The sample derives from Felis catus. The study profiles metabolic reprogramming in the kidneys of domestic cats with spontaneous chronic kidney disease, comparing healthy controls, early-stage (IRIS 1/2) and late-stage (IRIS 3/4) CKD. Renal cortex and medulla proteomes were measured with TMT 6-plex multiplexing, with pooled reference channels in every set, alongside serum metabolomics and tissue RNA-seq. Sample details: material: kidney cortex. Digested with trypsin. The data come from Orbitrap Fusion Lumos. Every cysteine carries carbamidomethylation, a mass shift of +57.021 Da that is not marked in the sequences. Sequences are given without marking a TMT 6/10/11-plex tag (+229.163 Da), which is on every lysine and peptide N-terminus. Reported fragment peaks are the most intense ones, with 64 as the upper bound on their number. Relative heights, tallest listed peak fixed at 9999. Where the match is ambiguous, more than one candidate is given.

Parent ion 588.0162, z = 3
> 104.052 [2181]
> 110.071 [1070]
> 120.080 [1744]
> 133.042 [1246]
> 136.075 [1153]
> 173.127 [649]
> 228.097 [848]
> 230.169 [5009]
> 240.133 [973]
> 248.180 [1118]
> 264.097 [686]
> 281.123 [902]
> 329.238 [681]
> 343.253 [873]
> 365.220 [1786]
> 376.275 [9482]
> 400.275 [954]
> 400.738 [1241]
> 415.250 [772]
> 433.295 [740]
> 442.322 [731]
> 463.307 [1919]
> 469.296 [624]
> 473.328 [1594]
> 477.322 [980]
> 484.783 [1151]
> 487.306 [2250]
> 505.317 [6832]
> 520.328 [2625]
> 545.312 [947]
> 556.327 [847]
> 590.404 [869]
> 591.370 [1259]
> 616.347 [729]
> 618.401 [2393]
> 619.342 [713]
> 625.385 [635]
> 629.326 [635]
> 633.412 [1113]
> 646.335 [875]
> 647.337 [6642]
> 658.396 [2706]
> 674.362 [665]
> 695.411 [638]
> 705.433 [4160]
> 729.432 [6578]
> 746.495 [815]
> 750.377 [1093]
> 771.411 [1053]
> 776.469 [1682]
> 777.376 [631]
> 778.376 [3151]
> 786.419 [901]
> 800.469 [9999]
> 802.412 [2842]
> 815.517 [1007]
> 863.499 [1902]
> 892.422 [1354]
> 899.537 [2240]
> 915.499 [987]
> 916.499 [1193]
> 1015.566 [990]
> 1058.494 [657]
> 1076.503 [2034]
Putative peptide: VLSEAAVSASLEK
Certainty: very strong, 99%
Modifications: only the fixed ones | Elemental formula: C72[13C]8H138N16[15N]2O25 | Share of listed intensity explained: 47% | From protein: long-chain-fatty-acid--CoA ligase (ACSL3, A0ABI7ZPK7) | Protein's organism: Felis catus | Measured neutral mass: 1761.027 Da
Peak labels:
| m/z | ion |
|---|---|
| 376.275 | y1 |
| 505.317 | y2 |
| 618.401 | y3 |
| 705.433 | y4 |
| 776.469 | y5 |
| 863.499 | y6 |
| 329.238 | b1 |
| 442.322 | b2 |
| 658.396 | b4 |
| 729.432 | b5 |
| 800.469 | b6 |
| 899.537 | b7 |
| 487.306 | y2-H2O |
| 230.169 | intact tag |